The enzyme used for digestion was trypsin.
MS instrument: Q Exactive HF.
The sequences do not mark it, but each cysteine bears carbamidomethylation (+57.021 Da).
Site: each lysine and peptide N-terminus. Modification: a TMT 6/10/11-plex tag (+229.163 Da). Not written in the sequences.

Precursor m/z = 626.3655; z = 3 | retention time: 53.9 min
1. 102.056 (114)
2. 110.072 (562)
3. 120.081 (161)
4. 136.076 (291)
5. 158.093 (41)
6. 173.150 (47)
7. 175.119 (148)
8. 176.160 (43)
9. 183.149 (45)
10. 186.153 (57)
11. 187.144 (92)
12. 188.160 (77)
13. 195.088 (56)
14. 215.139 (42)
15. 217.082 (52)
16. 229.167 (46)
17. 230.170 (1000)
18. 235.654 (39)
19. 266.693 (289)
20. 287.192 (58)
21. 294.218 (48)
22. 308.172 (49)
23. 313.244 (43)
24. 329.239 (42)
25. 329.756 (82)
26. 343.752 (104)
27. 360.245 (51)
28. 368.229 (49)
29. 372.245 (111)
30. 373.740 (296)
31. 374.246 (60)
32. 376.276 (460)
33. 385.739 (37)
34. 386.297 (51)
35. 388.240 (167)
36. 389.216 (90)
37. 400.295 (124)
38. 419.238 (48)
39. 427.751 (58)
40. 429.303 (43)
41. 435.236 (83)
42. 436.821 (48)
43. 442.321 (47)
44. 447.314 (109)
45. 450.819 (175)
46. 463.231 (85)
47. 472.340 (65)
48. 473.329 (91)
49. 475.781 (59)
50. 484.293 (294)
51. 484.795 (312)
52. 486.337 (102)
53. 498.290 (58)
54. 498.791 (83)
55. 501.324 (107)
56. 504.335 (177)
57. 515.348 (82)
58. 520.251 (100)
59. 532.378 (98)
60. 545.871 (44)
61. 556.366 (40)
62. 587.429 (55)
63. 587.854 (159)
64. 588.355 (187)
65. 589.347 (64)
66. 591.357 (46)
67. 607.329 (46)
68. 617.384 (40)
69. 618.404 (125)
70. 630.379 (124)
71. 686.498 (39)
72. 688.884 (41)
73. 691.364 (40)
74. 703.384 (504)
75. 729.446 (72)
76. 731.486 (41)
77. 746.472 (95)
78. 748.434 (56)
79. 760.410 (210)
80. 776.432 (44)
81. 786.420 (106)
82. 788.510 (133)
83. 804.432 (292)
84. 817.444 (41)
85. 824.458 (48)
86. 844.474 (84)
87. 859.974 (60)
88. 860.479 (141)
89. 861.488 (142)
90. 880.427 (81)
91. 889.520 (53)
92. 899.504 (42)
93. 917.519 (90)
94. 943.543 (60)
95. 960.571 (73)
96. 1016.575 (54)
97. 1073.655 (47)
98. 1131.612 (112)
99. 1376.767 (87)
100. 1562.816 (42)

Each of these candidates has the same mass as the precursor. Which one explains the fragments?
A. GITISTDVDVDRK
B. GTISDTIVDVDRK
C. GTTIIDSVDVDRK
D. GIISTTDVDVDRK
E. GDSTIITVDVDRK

Option B.

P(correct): 0.99
Ion assignments: whole tag = 230.170, b5 = 703.384, y1 = 376.276, y4²⁺ = 373.740, b6 = 804.432, y2²⁺ = 266.693, b4 = 588.355, b2 = 388.240, y8²⁺ = 587.854, y3-NH3 = 630.379, b9 = 1131.612, b3 = 501.324, b6-H2O = 786.420, y2 = 532.378, y4 = 746.472, a3 = 473.329, b7 = 917.519, y10 = 1376.767, y5-NH3 = 844.474, y2-NH3 = 515.348, y6 = 960.571, y4-NH3 = 729.446, y6-NH3 = 943.543, b1 = 287.192, b8 = 1016.575, a7 = 889.520, a2 = 360.245, y7 = 1073.655, a6 = 776.432, b7-H2O = 899.504, y10²⁺ = 688.884